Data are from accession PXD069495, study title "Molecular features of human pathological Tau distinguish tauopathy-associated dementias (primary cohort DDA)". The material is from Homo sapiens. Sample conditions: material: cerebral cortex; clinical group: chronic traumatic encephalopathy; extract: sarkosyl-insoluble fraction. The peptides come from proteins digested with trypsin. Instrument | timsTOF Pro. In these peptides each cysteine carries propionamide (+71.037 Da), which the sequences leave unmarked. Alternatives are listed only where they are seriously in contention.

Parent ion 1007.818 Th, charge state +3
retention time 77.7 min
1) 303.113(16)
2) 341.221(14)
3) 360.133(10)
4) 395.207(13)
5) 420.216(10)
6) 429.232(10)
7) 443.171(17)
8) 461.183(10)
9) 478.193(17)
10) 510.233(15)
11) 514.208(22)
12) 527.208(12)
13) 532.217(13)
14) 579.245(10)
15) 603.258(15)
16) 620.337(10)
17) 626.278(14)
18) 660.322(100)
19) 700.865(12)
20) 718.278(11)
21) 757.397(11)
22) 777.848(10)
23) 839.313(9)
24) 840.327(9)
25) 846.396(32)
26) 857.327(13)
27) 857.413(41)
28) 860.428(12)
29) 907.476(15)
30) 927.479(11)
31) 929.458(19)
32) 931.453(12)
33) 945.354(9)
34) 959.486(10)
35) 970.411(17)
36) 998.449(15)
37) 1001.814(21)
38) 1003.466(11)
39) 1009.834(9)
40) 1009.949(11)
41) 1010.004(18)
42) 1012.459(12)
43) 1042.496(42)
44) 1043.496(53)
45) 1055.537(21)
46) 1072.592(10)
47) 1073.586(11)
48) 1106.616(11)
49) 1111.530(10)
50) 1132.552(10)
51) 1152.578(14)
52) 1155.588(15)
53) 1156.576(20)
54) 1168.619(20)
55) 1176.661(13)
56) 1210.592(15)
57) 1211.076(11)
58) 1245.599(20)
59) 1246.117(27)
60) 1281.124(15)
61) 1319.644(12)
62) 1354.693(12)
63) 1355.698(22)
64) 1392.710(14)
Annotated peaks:
| m/z | ion |
|---|---|
| 420.216 | y4 |
| 620.337 | y6 |
| 757.397 | y7 |
| 700.865 | y13^2 |
| 1152.578 | y21^2 |
| 1245.599 | y23^2 |
| 1281.124 | y24^2 |
| 303.113 | b3 |
| 360.133 | b4 |
| 461.183 | b5 |
| 532.217 | b6 |
| 603.258 | b7 |
| 718.278 | b8 |
| 443.171 | b5-H2O |
| 514.208 | b6-H2O |
| 1001.814 | prec-H2O^3 |
Best match: CGAGTAADTDMTTQLISSNLELHSLSTGR
Assignment confidence: 90%
Modified residues: only the fixed ones
Molecular formula: C122H205N37O48S2
Calculated mass: 3020.4179 Da
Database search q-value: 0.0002
From protein: Proteasome subunit beta type-7 (PSMB7, Q99436)
Position in protein: 87-115
Protein's organism: Homo sapiens
Neutral mass: 3020.432 Da
Specificity: one end was not made by the enzyme